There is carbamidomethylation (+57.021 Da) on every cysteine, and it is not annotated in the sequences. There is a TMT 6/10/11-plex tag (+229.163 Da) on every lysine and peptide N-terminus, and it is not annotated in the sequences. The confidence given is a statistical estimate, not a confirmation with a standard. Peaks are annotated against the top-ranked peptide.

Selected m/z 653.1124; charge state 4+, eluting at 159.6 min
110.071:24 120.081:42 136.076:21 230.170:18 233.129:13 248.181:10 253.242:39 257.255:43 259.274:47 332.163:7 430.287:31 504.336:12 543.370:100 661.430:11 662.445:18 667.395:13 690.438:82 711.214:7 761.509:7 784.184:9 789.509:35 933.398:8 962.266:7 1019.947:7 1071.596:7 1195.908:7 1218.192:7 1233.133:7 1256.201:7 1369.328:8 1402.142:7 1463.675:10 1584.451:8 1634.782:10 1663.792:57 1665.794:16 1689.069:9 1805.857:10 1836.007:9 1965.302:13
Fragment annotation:
m/z 504.336: y3 +AGK
m/z 667.395: y4 +Y
m/z 430.287: b2 +TV
m/z 543.370: b3 +L
m/z 690.438: b4 +F
m/z 789.509: b5 +V
m/z 662.445: a4
m/z 761.509: a5
m/z 332.163: internal-PYA
m/z 110.071: immonium H
m/z 120.081: immonium F
m/z 136.076: immonium Y
m/z 230.170: whole tag
Proposed peptides:
1. TVLFVPYALHDRDWYAGK (90%)
Modified residues: only the fixed ones | Formula: C119[13C]8H187N27[15N]2O30 | Precursor mass error: -0.1 ppm | Intensity explained: 51% | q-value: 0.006 | Source protein: dipeptidase E (MGAL_10B039116, A0A8B6CBT9) | Precursor neutral mass: 2608.420 Da

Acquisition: The material is from Mytilus galloprovincialis. Sample details: run type: fraction series; material: gills; mixed conditions: control, solvent control (acetone) and TDCPP 10 µg/L at 7 and 28 days; extract: high pH reversed-phase peptide fraction; fraction: fraction 8. Protein digestion was performed with trypsin. The instrument was LTQ Orbitrap Elite.